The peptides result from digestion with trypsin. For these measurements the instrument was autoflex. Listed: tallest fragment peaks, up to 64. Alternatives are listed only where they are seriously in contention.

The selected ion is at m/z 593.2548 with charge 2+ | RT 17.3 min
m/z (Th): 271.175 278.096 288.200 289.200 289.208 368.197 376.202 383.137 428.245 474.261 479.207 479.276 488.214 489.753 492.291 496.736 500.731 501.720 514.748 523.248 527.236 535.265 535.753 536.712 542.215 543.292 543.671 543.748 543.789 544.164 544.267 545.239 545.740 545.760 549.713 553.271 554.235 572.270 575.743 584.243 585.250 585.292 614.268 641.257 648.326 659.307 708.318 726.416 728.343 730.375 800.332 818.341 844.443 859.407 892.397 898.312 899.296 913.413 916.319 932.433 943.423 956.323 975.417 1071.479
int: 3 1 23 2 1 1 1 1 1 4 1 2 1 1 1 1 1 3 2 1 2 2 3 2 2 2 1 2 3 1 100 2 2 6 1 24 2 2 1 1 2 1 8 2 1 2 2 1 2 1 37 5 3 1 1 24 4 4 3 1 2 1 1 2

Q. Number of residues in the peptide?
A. A total of 9 residues.

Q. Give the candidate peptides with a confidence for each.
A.
* LRC[+57.0215]DS[+79.9663]ADLR (99%)

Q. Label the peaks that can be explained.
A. 544.267 [p-H3PO4++]; 800.332 [b7-H3PO4]; 898.312 [b7]; 288.200 [y2]; 614.268 [b5-H3PO4]; 818.341 [y7-H3PO4]; 474.261 [y4]; 913.413 [b8-H3PO4]; 899.296 [y7-NH3]; 271.175 [y2-NH3]; 916.319 [y7]; 536.712 [y8++]; 641.257 [y5]; 543.292 [y5-H3PO4]; 545.239 [b4]; 527.236 [b4-H2O]; 584.243 [p-H2O++]; 383.137 [b6-H2O++]

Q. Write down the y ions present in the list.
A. y2, y4, y5, y7 and y8.